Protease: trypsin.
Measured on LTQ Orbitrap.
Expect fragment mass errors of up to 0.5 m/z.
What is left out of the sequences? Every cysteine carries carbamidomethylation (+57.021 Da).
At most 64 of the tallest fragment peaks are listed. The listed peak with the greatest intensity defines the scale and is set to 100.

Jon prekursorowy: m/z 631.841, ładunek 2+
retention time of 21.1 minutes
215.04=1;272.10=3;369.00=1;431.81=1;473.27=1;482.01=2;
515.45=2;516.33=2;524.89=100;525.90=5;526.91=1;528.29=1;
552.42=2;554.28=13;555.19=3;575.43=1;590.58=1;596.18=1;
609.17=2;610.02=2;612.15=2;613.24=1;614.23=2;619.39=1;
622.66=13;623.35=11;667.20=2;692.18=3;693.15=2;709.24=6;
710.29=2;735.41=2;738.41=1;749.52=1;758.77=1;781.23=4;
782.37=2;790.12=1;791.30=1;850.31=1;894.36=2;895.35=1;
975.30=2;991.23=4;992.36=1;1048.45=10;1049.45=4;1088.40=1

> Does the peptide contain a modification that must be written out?
No reportable modification.

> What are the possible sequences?
LTPTDVYNAIR, high

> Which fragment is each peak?
| m/z | ion |
|---|---|
| 735.41 | y6 |
| 1048.45 | y9 |
| 524.89 | y9^2 |
| 609.17 | b6-H2O |
| 622.66 | precursor-H2O^2 |
| 1049.45 | y9 13C |